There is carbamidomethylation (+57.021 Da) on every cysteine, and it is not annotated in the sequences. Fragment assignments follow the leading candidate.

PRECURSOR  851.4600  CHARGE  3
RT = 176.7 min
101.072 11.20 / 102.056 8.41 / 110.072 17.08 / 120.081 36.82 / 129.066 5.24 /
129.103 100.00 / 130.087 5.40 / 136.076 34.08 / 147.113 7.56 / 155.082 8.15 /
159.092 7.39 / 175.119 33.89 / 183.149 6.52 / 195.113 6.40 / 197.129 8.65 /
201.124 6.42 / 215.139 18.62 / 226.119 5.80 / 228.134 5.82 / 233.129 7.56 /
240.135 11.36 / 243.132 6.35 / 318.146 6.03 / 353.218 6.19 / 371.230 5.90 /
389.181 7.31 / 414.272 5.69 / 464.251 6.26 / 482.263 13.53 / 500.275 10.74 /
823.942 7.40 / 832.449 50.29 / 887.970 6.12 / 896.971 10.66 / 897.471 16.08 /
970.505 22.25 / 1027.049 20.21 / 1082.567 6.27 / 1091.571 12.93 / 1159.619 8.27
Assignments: y1 +R (175.12) | y14++ (832.45) | y15++ +E (896.97) | y16++ +F (970.51) | y17++ +L (1027.05) | y18++ +E (1091.57) | b2 +EL (243.13) | b3 +K (371.23) | b4 +E (500.28) | y9-NH3 (1159.62) | y14-NH3++ (823.94) | y15-H2O++ (887.97) | y18-H2O++ (1082.57) | b3-H2O (353.22) | b4-H2O (482.26) | a1 (102.06) | a2 (215.14) | internal GA (129.07) | internal IN (228.13) | internal PYG (318.15) | internal PYGA (389.18) | immonium Q (101.07) | immonium F (120.08) | immonium Y (136.08) | y15++ iso1 (897.47)
Sequences that fit:
1) ELKELFEPYGAVYQINVLRDR (prob. 90%)
Modified residues: none | Elemental formula: C117H182N30O34 | Calculated mass: 2551.3435 Da | Share of listed intensity explained: 64% | Bonds covered: 7 of 20 | Protein's organism: Homo sapiens

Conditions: This sample is of Homo sapiens origin. Conditions of this sample: material: peripheral blood mononuclear cells; treatment: inflammatory stimulation; extract: nuclear proteins; method: Q Exactive LC-MS/MS. Peptides were generated by digestion with trypsin. Method used for fragmentation: HCD.